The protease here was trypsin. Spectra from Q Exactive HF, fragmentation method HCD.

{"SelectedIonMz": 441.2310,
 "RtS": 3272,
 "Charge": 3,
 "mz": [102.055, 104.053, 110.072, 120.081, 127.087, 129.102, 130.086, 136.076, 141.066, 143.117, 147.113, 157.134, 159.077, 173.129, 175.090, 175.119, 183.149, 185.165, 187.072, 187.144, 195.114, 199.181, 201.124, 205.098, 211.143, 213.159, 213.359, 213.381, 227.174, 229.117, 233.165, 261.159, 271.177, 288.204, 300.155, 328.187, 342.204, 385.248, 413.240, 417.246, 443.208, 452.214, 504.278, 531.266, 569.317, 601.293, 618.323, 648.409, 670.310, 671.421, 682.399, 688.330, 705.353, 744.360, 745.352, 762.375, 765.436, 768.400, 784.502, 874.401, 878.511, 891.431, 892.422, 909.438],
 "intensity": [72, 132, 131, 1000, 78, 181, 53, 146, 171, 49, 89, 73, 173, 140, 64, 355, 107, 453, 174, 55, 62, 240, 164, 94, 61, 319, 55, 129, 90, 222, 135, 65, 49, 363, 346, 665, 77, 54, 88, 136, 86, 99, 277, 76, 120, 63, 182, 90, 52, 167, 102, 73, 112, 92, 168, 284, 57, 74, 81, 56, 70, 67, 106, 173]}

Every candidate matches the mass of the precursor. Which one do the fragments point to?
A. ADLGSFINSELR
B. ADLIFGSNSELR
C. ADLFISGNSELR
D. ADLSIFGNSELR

The answer is ADLIFGSNSELR, option B.

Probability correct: 99%
Marked peaks: immonium E at 102.055 | immonium F at 120.081 | a2+ at 159.077 | y1+ at 175.119 | b2+ at 187.072 | int. LI-CO at 199.181 | int. DL-CO at 201.124 | int. FG at 205.098 | int. LI at 227.174 | int. DL at 229.117 | int. IF-CO at 233.165 | int. IF at 261.159 | y2-NH3+ at 271.177 | y2+ at 288.204 | b3+ at 300.155 | int. DLI at 342.204 | b4+ at 413.240 | y3+ at 417.246 | y4+ at 504.278 | y5-NH3+ at 601.293 | y5+ at 618.323 | y6-NH3+ at 688.330 | y6+ at 705.353 | y7-H2O+ at 744.360 | y7-NH3+ at 745.352 | y7+ at 762.375 | y8-H2O+ at 891.431 | y8-NH3+ at 892.422 | y8+ at 909.438